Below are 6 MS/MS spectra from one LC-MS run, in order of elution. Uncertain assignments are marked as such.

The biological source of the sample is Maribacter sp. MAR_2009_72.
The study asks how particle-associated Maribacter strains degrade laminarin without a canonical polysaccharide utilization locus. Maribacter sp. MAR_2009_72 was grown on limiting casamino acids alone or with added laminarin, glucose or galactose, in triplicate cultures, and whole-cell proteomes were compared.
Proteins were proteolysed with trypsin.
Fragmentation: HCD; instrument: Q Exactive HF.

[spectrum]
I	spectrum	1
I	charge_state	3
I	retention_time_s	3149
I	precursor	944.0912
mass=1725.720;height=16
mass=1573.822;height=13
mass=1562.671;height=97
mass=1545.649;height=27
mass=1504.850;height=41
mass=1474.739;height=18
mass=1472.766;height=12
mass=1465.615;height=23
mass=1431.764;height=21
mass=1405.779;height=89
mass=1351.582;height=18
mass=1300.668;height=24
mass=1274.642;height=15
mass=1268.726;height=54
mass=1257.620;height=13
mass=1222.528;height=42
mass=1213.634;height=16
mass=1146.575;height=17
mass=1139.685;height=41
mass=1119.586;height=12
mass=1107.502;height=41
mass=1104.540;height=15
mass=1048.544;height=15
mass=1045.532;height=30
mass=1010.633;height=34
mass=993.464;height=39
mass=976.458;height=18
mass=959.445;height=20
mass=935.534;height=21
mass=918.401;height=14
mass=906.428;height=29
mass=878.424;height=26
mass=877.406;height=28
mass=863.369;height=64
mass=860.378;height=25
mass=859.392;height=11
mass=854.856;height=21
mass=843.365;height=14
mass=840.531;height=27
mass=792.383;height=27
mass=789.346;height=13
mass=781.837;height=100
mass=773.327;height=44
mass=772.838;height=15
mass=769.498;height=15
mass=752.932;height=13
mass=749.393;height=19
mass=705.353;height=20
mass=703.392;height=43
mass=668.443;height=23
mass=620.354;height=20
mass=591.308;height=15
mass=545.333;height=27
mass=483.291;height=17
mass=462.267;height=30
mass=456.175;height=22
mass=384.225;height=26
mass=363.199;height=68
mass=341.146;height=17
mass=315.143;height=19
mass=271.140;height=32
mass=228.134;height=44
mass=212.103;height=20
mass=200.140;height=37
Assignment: NLNTTDFAVQYPNEDNSNSNEVSTR picked at isotope +1 - 0.99
Assigned peaks:
mz,ion
200.140,a2
212.103,internal PN
228.134,b2
341.146,internal PNE
363.199,y3
456.175,internal PNED
462.267,y4
591.308,y5
705.353,y6
772.838,y14-H2O(2+)
773.327,y14-NH3(2+)
781.837,y14(2+)
789.346,b7-NH3
792.383,y7
854.856,y15-NH3(2+)
859.392,b8-H2O
860.378,b8-NH3
863.369,y15(2+)
877.406,b8
906.428,y8
918.401,y16-H2O(2+)
959.445,b9-NH3
993.464,y9
1104.540,b10
1107.502,y10
1222.528,y11
1351.582,y12
1465.615,y13
1545.649,y14-NH3
1562.671,y14
1725.720,y15

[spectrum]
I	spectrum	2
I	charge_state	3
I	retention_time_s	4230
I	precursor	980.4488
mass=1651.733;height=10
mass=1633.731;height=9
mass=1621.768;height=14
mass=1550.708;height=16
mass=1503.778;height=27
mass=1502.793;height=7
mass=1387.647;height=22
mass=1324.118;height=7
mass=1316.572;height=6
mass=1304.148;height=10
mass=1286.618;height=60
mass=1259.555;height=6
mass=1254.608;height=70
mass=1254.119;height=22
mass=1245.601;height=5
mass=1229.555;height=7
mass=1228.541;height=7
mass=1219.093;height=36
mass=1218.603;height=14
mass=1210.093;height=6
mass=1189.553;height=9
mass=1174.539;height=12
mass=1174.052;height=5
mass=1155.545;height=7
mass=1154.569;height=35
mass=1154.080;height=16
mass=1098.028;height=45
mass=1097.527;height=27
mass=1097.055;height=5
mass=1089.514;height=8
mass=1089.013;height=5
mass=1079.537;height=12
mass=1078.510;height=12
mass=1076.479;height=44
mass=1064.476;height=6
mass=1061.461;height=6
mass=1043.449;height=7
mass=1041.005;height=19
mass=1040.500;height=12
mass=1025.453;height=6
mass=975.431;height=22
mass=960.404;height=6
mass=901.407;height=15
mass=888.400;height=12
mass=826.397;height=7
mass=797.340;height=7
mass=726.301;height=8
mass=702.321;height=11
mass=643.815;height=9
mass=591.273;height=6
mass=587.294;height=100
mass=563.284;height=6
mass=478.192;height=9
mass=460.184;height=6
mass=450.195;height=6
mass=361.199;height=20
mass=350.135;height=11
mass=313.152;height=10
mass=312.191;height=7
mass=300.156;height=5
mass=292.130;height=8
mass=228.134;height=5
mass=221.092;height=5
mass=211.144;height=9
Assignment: GAYGEISEDGSHIAYTPITSWDPEWR picked at isotope +2 - 0.99
Assigned peaks:
mz,ion
211.144,internal PI
221.092,internal YG
292.130,b3
300.156,internal GEI
312.191,internal TPI
350.135,internal YGE
361.199,y2
450.195,a5
460.184,b5-H2O
478.192,b5
563.284,a6
587.294,y4
591.273,b6
643.815,y10(2+)
702.321,y5
888.400,y6
975.431,y7
1025.453,b20(2+)
1076.479,y8
1174.052,y20(2+)
1189.553,y9
1286.618,y10
1316.572,b13
1387.647,y11
1550.708,y12
1621.768,y13
1633.731,b16-H2O
1651.733,b16

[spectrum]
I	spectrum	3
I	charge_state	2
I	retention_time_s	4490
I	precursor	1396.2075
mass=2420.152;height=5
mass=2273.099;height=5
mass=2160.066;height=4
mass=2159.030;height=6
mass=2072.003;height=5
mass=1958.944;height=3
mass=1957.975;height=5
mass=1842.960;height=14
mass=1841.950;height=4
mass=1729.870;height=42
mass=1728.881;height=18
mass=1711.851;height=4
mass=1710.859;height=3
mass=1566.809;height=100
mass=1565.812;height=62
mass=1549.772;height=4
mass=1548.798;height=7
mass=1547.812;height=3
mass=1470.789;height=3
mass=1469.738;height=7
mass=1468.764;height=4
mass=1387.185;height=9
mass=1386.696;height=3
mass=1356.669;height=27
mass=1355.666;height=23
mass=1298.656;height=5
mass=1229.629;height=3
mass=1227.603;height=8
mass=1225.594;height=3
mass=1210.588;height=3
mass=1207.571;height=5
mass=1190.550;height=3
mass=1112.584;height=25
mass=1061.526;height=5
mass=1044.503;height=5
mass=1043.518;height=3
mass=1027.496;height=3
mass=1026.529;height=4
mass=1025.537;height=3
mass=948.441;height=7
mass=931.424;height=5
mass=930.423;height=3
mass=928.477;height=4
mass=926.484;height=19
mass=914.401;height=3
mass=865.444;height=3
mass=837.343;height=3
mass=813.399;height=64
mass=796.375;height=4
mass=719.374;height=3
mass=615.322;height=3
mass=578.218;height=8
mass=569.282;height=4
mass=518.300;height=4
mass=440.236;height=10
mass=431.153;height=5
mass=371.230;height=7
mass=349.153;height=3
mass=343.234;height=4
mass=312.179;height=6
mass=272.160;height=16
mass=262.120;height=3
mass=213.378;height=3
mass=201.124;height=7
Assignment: SIAVFNSNDIYPIGADSVLPFEQHR picked at isotope +2 - 0.98
Assigned peaks:
mz,ion
201.124,b2
262.120,internal FN
272.160,b3
312.179,y2
343.234,a4
349.153,internal FNS
371.230,b4
431.153,internal NSND
440.236,y3
518.300,b5
569.282,y4
615.322,b6-NH3
719.374,b7
796.375,y6-NH3
813.399,y6
926.484,y7
930.423,b9-H2O
931.424,b9-NH3
948.441,b9
1025.537,y8
1027.496,y18-NH3(2+)
1043.518,b10-H2O
1044.503,b10-NH3
1061.526,b10
1112.584,y9
1207.571,b11-NH3
1210.588,y10-NH3
1227.603,y10
1298.656,y11
1355.666,y12
1356.669,y12+i
1386.696,parent-NH3(2+)
1468.764,y13
1547.812,y14-H2O
1548.798,y14-NH3
1565.812,y14
1566.809,y14+i
1710.859,y15-H2O
1711.851,y15-NH3
1728.881,y15
1729.870,y15+i
1841.950,y16
1842.960,y16+i

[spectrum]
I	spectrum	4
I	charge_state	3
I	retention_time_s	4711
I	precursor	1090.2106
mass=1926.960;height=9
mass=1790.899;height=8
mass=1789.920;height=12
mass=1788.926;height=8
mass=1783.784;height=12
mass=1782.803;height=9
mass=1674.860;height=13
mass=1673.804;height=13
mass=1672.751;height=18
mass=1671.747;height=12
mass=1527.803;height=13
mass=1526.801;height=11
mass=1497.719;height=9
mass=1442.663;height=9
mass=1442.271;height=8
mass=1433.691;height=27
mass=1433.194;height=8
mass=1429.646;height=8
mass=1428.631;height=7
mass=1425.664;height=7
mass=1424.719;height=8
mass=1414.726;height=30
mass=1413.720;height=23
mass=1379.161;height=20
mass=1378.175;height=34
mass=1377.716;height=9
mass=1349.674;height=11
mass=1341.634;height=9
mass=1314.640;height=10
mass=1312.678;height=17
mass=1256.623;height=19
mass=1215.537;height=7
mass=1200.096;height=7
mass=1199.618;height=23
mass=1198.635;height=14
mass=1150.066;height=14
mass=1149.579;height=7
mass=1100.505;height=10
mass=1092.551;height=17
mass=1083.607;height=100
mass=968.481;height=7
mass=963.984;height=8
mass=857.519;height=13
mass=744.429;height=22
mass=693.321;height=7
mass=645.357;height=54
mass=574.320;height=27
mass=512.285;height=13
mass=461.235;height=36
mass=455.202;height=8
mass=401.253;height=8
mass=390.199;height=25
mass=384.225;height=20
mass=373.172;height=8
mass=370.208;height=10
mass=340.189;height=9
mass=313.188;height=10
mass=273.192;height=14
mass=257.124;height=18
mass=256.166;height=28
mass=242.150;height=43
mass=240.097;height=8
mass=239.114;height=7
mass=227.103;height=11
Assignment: AALQQGWNVDSGLHDFLTN(+0.98)DPELVALANEK picked at isotope +2 - 0.75; else AALQQGWN(+0.98)VDSGLHDFLTNDPELVALANEK picked at isotope +2 - 0.15
Assigned peaks for the first candidate:
mz,ion
227.103,internal PE
242.150,internal LQ
256.166,b3
257.124,internal QQ
313.188,internal ALQ
340.189,internal PEL
370.208,internal LQQ
373.172,y3-NH3
384.225,b4
390.199,y3
461.235,y4
512.285,b5
574.320,y5
645.357,y6
744.429,y7
857.519,y8
963.984,y17(2+)
968.481,b9
1083.607,y10
1092.551,y20(2+)
1150.066,y21(2+)
1198.635,y11
1199.618,y22(2+)
1256.623,y23(2+)
1349.674,y24(2+)
1378.175,y25(2+)
1414.726,y13
1433.194,y26-H2O(2+)
1433.691,y26-NH3(2+)
1497.719,y27-NH3(2+)
1527.803,y14
1674.860,y15
1789.920,y16
1926.960,y17

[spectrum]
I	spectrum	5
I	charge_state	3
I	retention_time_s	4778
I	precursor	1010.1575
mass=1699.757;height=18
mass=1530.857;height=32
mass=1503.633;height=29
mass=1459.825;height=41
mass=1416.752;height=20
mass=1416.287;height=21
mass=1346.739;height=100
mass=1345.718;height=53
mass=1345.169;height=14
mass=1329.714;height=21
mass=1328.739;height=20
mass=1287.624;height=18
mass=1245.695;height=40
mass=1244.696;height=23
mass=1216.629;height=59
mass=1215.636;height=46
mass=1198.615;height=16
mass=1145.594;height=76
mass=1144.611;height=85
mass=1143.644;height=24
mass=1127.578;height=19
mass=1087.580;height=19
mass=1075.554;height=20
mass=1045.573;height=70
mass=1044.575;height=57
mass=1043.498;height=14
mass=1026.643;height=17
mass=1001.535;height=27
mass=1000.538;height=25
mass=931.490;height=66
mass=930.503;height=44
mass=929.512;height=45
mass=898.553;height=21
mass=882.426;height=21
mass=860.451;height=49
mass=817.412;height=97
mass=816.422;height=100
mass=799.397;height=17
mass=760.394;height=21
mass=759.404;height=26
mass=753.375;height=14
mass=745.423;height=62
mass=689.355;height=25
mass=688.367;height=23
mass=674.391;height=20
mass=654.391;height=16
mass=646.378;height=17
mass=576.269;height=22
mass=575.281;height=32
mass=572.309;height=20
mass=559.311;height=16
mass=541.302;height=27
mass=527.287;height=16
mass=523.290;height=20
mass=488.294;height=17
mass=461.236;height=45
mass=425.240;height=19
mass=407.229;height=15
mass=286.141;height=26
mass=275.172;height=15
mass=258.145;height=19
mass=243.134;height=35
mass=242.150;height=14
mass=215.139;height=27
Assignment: ELLSFYEYDGDNGPVIAGSALGALNGEQK picked at isotope +1 - 0.90; else ELLSFYEYDGDN(+0.98)GPVIAGSALGALNGEQK - 0.05
Assigned peaks for the first candidate:
mz,ion
215.139,a2
242.150,internal IAG
243.134,b2
258.145,y2-NH3
275.172,y2
425.240,b4-H2O
461.236,y4
572.309,b5-H2O
575.281,y5
688.367,y6
753.375,b6
759.404,y7
799.397,y8-NH3
816.422,y8
882.426,b7
929.512,y9
1000.538,y10
1001.535,y10+i
1087.580,y11
1127.578,y12-NH3
1144.611,y12
1198.615,y13-NH3
1215.636,y13
1216.629,y13+i
1328.739,y14
1503.633,b13
1699.757,b15

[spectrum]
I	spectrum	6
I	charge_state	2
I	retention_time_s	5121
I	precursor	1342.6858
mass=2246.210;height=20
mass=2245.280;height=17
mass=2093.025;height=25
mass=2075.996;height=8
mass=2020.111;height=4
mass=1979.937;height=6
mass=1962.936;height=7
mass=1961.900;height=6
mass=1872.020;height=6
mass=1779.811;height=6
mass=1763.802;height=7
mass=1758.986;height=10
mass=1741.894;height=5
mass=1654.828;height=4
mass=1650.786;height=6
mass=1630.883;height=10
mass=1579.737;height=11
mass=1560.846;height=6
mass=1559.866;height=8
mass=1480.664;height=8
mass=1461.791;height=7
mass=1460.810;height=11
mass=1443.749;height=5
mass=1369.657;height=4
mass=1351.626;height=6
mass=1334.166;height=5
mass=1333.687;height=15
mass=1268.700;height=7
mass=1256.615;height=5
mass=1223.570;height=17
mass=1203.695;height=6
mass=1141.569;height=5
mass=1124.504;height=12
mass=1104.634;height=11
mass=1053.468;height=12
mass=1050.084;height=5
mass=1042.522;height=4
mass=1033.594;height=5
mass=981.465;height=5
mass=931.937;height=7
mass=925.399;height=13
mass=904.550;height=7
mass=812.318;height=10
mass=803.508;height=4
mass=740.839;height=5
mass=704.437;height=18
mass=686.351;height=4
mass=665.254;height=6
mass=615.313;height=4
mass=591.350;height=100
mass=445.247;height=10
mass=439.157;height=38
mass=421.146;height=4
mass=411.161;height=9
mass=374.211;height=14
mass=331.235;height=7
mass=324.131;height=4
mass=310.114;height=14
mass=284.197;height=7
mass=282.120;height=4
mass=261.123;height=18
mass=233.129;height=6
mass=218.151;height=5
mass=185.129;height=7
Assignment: N(+0.98)GHEPEFIQAVQEVAETVIPYIAK picked at isotope +1 - 0.90
Assigned peaks:
mz,ion
185.129,internal IA
218.151,y2
233.129,internal PY-CO
261.123,internal PY
282.120,a3
310.114,b3
324.131,internal GHE
331.235,y3
411.161,a4
421.146,b4-H2O
439.157,b4
445.247,internal PYIA
591.350,y5
615.313,internal PEFIQ
665.254,b6
686.351,internal PEFIQA
704.437,y6
740.839,b13(2+)
803.508,y7
812.318,b7
904.550,y8
925.399,b8
931.937,b17-H2O(2+)
981.465,b18-H2O(2+)
1033.594,y9
1053.468,b9
1104.634,y10
1124.504,b10
1203.695,y11
1223.570,b11
1333.687,parent-NH3(2+)
1351.626,b12
1460.810,y13
1480.664,b13
1559.866,y14
1579.737,b14
1630.883,y15
1650.786,b15
1758.986,y16
1779.811,b16
1872.020,y17
1961.900,b18-H2O
1962.936,b18-NH3
1979.937,b18
2075.996,b19-NH3
2093.025,b19